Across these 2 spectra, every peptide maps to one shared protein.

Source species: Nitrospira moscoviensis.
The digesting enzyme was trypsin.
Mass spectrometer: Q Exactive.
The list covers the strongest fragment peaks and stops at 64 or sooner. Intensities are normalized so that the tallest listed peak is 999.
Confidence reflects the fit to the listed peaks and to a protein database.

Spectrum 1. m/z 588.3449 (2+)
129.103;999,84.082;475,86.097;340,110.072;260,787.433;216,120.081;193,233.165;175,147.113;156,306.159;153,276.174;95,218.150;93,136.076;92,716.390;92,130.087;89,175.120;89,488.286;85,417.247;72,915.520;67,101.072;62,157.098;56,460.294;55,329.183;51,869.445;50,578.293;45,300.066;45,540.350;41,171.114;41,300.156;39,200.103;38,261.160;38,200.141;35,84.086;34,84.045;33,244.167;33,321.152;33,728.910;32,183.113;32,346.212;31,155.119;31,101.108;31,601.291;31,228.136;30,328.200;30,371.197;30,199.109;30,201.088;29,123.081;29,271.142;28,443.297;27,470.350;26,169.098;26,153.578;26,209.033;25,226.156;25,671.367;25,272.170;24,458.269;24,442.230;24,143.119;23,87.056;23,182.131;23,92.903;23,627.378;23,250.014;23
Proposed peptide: IFKAEVAAQAK (near certain)
Fragment matches:
immonium E-H2O	84.045
immonium K-NH3	84.082
immonium L/I	86.097
immonium Q	101.072
immonium K	101.108
immonium F	120.081
y1-H2O	129.103
y1-NH3	130.087
y1	147.113
y2-H2O	200.141
y2	218.150
a2	233.165
b2	261.160
int. AAQ	271.142
int. AEV	300.156
y3-H2O	328.200
y3-NH3	329.183
y3	346.212
y4	417.247
y9 2+	458.269
b4	460.294
y5	488.286
b6-NH3	671.367
y7	716.390
y8	787.433
y9	915.520

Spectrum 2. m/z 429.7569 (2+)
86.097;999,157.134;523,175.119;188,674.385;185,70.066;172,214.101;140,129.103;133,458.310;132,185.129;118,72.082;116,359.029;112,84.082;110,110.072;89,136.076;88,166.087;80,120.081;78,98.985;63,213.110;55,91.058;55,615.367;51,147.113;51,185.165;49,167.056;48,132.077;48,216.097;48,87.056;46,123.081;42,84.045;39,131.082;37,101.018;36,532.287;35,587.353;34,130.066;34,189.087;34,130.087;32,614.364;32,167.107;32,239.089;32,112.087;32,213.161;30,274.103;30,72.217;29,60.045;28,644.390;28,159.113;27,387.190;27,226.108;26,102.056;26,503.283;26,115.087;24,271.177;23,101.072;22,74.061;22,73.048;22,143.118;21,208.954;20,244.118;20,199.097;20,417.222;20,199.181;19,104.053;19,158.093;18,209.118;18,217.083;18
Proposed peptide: ALSEGLIR (near certain)
Fragment matches:
immonium S	60.045
immonium E-H2O	84.045
immonium L/I	86.097
immonium E	102.056
immonium R-NH3	112.087
a2	157.134
y1-NH3	158.093
y1	175.119
b2	185.129
int. SE-CO	189.087
int. SE	217.083
y2-NH3	271.177
int. SEG	274.103
int. LSEG	387.190
y4	458.310
y5	587.353
y6	674.385

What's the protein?
Lipoprotein LPP20-like domain-containing protein (NITMOv2_3175, A0A0K2GFE9).

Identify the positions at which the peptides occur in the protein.
IFKAEVAAQAK (72-82), ALSEGLIR (244-251).

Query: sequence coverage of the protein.
Coverage = 19/376 residues = 5%.